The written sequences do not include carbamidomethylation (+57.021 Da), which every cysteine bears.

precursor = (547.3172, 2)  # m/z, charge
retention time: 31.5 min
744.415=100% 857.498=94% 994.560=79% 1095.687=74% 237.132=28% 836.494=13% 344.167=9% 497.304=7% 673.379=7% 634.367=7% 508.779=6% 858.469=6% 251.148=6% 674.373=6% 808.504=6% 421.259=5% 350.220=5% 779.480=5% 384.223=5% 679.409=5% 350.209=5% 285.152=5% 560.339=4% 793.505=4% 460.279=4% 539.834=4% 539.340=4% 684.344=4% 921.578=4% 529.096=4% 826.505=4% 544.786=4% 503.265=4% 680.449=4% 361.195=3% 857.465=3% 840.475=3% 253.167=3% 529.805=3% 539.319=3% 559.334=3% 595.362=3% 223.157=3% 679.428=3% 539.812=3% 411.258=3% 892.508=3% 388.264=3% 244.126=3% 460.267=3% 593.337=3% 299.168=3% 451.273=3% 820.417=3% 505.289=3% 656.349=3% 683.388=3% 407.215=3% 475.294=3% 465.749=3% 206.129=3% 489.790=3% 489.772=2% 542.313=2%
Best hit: VHLANVVWR
Confidence: 99%
Lower-ranked matches: none
Modified residues: none
Molecular formula: C51H80N16O11
Cleavages seen: 7 of 8
From protein: Diguanylate receptor protein dgrA (dgrA, A0A0H3C8I1)
Position in protein: 68-76
Organism: Caulobacter vibrioides
Neutral mass: 1092.620 Da
Order not fixed by the main ion series: W8-R9
Labelled peaks:
744.415 → y6
857.498 → y7
994.560 → y8
237.132 → b2
344.167 → y2-NH3
673.379 → y5
634.367 → b6
251.148 → internal HL
421.259 → b4
350.220 → b3
384.223 → internal ANVV
361.195 → y2
840.475 → y7-NH3
559.334 → y4
223.157 → internal HL-CO
460.267 → y3
656.349 → y5-NH3
542.313 → y4-NH3

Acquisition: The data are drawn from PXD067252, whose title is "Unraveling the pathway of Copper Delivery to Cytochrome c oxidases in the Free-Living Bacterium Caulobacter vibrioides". Organism: Caulobacter vibrioides NA1000. The sample: strain: NA1000; material: whole cells. Peptides were generated by digestion with trypsin. Mass spectrometer used: timsTOF Pro.